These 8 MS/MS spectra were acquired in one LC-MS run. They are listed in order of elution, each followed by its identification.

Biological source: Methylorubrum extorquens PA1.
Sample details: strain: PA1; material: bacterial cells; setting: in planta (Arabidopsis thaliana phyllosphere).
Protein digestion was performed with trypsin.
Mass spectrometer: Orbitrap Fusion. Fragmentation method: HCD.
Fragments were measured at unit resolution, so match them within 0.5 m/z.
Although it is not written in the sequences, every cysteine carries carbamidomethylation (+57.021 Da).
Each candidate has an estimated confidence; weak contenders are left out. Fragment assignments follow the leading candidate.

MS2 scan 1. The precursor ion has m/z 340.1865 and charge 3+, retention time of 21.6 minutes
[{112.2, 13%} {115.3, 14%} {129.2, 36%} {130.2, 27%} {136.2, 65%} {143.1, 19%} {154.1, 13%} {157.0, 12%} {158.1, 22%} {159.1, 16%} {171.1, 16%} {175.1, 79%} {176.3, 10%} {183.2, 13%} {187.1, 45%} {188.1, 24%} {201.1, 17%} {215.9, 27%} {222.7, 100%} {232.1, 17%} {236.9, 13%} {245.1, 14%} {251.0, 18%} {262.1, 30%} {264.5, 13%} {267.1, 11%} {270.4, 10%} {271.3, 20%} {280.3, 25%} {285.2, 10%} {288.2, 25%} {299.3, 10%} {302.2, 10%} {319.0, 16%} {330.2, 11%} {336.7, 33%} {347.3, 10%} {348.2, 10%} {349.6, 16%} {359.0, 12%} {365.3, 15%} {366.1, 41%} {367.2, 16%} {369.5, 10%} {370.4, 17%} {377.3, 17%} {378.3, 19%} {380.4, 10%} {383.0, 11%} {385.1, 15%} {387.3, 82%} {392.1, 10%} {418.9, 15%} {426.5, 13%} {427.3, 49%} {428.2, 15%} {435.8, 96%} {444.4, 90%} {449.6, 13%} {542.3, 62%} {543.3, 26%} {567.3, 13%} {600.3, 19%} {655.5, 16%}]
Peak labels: 175.1 is y1, 187.1 is y4(3+), 222.7 is y3(2+), 280.3 is y4(2+), 288.2 is y2 or b5(2+), 336.7 is y5(2+), 347.3 is b3, 366.1 is b6(2+), 387.3 is y6(2+), 444.4 is y3 or y7(2+)
Proposed sequence: MNTIDRIR
Probability: 99%
Molecular formula: C41H75N15O13S

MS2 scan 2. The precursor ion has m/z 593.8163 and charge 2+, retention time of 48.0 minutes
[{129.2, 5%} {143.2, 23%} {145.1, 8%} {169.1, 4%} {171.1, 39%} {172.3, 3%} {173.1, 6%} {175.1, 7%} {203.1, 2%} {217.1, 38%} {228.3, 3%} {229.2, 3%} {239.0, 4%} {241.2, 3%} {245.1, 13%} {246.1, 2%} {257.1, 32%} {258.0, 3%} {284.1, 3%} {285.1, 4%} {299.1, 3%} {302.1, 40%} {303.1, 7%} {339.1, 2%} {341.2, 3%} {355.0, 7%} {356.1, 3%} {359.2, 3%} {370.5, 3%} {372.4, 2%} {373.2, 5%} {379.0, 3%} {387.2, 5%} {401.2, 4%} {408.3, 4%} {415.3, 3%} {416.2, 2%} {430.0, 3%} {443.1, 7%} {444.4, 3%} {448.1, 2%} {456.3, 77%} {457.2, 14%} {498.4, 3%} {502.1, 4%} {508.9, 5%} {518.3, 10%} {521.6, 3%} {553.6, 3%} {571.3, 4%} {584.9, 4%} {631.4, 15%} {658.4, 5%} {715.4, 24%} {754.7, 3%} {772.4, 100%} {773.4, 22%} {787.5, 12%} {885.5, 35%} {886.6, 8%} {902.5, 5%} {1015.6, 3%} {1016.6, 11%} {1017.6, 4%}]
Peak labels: 143.2 is a2, 171.1 is b2, 175.1 is y1, 284.1 is b3-H2O, 302.1 is b3, 341.2 is y3-H2O, 359.2 is y3, 415.3 is b4, 456.3 is y4, 457.2 is y4 isotope, 508.9 is y10(2+), 571.3 is y5, 658.4 is y6, 715.4 is y7, 772.4 is y8, 773.4 is y8 isotope, 885.5 is y9, 886.6 is y9 isotope, 1016.6 is y10, 1017.6 is y10 isotope
Proposed sequence: AVMLGGSDPALR
Probability: 98%
Molecular formula: C50H87N15O16S | Protein match: DUF1476 family protein (KEC54_06430, A0A1P8QJS1) | Residues: 91-102

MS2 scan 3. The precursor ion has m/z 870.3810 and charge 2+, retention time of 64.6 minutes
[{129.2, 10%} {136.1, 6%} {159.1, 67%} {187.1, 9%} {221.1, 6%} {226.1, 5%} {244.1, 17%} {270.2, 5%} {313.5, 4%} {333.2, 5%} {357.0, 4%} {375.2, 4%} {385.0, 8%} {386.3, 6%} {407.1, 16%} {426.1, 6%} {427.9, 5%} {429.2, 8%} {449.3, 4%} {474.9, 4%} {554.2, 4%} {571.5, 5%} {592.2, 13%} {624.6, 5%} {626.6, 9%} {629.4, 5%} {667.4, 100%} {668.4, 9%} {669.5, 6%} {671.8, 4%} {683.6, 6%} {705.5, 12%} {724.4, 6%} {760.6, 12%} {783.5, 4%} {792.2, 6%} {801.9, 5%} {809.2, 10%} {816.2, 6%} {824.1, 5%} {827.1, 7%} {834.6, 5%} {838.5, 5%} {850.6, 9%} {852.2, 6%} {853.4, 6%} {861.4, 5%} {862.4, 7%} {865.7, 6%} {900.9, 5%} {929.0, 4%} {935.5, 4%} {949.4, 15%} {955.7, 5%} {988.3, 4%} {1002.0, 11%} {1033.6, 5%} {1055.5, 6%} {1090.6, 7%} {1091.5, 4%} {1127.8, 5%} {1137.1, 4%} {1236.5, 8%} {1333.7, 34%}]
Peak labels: 129.2 is y1-H2O, 159.1 is imm. W, 221.1 is b2, 226.1 is y2-H2O, 244.1 is y2, 407.1 is b3, 429.2 is y4, 592.2 is y5, 667.4 is y12(2+), 705.5 is y6, 760.6 is y13(2+), 861.4 is precursor-H2O(2+), 949.4 is y8, 1236.5 is y11, 1333.7 is y12
Proposed sequence: YGWPGDDEDLYGQPK
Probability: 99%
Molecular formula: C79H106N18O27

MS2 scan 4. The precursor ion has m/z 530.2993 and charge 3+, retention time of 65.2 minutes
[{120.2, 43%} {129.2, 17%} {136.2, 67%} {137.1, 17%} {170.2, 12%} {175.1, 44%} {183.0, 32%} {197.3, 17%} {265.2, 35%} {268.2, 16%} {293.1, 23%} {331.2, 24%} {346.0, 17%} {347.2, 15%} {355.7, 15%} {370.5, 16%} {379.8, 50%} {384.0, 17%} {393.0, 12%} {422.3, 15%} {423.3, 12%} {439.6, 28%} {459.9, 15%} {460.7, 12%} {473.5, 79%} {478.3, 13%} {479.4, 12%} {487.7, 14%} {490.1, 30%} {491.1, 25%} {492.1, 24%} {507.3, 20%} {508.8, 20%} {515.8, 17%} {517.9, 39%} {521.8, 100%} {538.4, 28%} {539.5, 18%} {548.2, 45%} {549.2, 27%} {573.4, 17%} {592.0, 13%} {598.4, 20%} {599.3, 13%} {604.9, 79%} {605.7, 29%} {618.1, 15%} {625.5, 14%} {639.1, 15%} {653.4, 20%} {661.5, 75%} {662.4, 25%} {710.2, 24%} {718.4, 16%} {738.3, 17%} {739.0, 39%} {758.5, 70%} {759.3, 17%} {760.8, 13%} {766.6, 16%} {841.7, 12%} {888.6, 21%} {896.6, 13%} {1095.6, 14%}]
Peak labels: 120.2 is imm. F, 175.1 is y1, 268.2 is b3, 331.2 is y5(2+), 379.8 is y6(2+), 548.2 is y4 or y9(2+), 604.9 is y10(2+), 661.5 is y5 or y11(2+), 710.2 is y12(2+), 738.3 is y13(2+), 758.5 is y6, 1095.6 is y9
Proposed sequence: IGPLLEAHPIFPER
Probability: 99%
Molecular formula: C75H117N19O19 | Protein match: Diaminopimelate epimerase (dapF, A9W6A5) | Residues: 190-203

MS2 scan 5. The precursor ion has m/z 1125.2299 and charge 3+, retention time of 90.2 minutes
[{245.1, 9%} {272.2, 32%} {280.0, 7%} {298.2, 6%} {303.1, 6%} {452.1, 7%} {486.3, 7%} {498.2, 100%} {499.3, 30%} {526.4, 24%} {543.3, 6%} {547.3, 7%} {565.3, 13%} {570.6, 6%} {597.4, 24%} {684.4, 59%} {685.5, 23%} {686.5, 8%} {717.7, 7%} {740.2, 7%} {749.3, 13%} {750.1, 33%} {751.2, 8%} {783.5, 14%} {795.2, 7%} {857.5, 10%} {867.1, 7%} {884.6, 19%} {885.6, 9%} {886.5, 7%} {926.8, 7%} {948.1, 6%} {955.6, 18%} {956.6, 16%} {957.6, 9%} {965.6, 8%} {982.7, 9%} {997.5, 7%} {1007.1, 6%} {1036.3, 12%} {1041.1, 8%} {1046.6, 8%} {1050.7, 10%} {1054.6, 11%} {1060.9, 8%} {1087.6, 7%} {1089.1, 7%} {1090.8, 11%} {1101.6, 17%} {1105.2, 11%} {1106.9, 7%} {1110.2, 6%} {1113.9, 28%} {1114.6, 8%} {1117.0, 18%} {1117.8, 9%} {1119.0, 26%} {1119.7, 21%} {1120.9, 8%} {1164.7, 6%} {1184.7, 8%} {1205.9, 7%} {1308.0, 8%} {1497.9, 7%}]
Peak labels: 272.2 is y2, 498.2 is y4, 499.3 is y4 isotope, 565.3 is b6-H2O, 597.4 is y5, 684.4 is y6, 685.5 is y6 isotope, 783.5 is y7, 857.5 is y16-H2O(2+), 884.6 is y8, 885.6 is y8 isotope, 955.6 is y9, 1046.6 is y20-H2O(2+), 1054.6 is y10, 1060.9 is b20(2+), 1087.6 is b21-H2O(2+), 1164.7 is y11-H2O, 1497.9 is y14
Proposed sequence: ATPSLLDPIQVEAYGSSM[Oxidation]PM[Oxidation]AQVATVSVPEPR
Probability: 90%
Molecular formula: C146H237N37O50S2 | Protein match: Ribosome-recycling factor (frr, A9W4H6) | Residues: 34-65

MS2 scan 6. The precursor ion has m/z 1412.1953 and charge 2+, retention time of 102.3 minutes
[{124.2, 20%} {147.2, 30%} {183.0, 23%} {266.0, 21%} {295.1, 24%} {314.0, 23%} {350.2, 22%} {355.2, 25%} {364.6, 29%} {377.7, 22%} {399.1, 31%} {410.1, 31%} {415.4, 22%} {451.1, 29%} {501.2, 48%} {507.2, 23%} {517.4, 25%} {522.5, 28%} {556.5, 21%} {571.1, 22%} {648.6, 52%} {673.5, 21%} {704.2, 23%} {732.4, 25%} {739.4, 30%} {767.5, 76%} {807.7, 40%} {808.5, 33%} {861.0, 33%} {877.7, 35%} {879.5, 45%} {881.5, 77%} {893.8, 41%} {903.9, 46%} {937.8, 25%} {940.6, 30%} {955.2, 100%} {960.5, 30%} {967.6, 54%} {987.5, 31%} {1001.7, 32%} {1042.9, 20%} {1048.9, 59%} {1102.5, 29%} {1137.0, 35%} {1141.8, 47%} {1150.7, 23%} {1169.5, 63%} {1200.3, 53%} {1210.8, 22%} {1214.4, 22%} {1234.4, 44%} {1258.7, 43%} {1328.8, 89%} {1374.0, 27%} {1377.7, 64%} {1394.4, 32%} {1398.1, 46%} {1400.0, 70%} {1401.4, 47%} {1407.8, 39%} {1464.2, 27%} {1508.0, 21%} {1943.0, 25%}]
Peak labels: 147.2 is y1, 501.2 is y5, 648.6 is y6, 739.4 is a10, 767.5 is b10, 879.5 is y8, 881.5 is b11, 960.5 is b12-H2O, 1141.8 is y22(2+), 1234.4 is y25(2+), 1328.8 is y13, 1943.0 is y18
Proposed sequence: ELGGAGGPGANPEQLFAAGYSACFIGALK
Probability: 90%
Molecular formula: C126H191N33O39S

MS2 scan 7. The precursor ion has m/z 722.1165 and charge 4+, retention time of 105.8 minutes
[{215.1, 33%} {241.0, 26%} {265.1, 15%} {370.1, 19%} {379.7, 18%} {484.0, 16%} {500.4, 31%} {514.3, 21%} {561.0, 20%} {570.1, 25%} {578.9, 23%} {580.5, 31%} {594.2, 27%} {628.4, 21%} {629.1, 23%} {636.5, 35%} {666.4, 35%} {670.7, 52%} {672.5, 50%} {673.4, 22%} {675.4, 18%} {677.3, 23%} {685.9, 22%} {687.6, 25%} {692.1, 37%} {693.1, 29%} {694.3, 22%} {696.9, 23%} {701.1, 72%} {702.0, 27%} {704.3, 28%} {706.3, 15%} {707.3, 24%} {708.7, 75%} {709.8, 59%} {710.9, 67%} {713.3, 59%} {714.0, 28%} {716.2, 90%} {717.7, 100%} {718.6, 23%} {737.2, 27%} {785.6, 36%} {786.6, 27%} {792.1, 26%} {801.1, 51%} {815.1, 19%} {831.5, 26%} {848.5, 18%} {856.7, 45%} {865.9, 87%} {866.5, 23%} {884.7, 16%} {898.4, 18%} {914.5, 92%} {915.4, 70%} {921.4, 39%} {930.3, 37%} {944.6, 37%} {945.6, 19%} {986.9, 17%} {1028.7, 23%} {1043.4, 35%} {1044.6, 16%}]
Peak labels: 514.3 is b9(2+), 578.9 is b10(2+) or y10(2+), 636.5 is y11(2+), 672.5 is b6, 673.4 is b6 isotope, 677.3 is y6-NH3, 701.1 is y12(2+), 717.7 is precursor-H2O(4+), 785.6 is b7, 801.1 is y14(2+), 831.5 is y7, 865.9 is y15(2+) or b15(2+), 914.5 is b8, 930.3 is y16(2+), 944.6 is y8, 945.6 is y8 isotope, 986.9 is y17(2+)
Proposed sequence: VVRDSDLEIEEEAEDLVLHFESAIK
Probability: 99%
Molecular formula: C126H201N31O46 | Protein match: Polyphosphate kinase (ppk, A0A1S1P539) | Residues: 306-330

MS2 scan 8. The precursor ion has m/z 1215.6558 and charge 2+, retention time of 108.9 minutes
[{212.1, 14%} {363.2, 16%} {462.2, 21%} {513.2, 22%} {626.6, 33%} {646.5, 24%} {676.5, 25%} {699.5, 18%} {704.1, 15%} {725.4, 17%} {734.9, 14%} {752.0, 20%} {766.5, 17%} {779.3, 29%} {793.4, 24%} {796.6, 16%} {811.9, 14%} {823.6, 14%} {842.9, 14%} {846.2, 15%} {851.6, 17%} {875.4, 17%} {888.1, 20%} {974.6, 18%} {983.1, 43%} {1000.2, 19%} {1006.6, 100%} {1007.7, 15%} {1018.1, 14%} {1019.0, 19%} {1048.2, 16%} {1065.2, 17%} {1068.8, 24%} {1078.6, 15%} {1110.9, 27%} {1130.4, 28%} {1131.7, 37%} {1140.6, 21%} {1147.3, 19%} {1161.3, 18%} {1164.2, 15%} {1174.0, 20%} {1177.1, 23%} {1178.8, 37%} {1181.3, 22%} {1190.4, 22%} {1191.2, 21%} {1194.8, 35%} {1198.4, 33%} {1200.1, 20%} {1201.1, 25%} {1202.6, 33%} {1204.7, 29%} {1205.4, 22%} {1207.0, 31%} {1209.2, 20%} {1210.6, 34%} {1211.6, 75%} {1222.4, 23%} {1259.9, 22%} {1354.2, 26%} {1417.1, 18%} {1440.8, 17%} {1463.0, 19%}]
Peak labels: 513.2 is y4, 626.6 is y5, 725.4 is y6, 796.6 is y7, 1006.6 is y9, 1007.7 is y9 isotope, 1198.4 is b11, 1207.0 is precursor-H2O(2+)
Proposed sequence: AGCSIPYMGFNLIPLAVIPQIR
Probability: 90%
Molecular formula: C112H180N28O28S2 | Protein match: Adenine deaminase (ade, A0AAX3WAQ3) | Residues: 559-580